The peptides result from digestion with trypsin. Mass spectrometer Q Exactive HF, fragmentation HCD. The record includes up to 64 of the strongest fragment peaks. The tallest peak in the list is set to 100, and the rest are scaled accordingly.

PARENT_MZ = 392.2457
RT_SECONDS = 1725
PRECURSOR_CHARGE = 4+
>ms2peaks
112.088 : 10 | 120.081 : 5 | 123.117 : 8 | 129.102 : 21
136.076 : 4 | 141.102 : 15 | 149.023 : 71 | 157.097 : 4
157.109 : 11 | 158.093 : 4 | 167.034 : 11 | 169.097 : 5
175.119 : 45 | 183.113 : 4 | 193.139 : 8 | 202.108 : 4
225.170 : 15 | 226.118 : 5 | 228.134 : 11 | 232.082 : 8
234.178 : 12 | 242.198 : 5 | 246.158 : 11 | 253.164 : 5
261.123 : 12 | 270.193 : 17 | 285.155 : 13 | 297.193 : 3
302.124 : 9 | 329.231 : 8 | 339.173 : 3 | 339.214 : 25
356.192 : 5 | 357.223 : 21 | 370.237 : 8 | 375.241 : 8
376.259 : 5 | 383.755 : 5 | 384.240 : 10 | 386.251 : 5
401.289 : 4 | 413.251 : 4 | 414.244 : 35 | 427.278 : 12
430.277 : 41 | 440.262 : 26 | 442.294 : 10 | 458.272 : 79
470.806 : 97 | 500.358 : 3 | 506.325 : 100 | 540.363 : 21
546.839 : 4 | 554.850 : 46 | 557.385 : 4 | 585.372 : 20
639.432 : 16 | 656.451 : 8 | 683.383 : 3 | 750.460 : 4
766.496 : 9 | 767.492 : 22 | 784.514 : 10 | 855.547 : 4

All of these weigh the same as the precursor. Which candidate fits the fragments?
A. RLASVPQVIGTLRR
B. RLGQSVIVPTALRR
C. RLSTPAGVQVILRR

Answer: C

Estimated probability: 0.99
Matched peaks: 112.088 -> R-NH3 immonium, 129.102 -> internal-GV-CO, 141.102 -> internal-PA-CO, 157.097 -> internal-GV, 157.109 -> y1-H2O, 158.093 -> y1-NH3, 169.097 -> internal-PA, 175.119 -> y1, 226.118 -> internal-PAG, 228.134 -> internal-VQ, 242.198 -> a2, 253.164 -> b2-NH3, 270.193 -> b2, 285.155 -> internal-GVQ, 329.231 -> a3, 339.214 -> b3-H2O, 356.192 -> internal-AGVQ, 357.223 -> b3, 370.237 -> y10 3+, 427.278 -> y3-NH3, 430.277 -> a4, 440.262 -> b4-H2O, 442.294 -> y7 2+, 458.272 -> b4, 470.806 -> y8 2+, 506.325 -> y9 2+, 540.363 -> y4-NH3, 554.850 -> y10 2+, 557.385 -> y4, 639.432 -> y5-NH3, 656.451 -> y5, 683.383 -> b7, 767.492 -> y6-NH3, 784.514 -> y6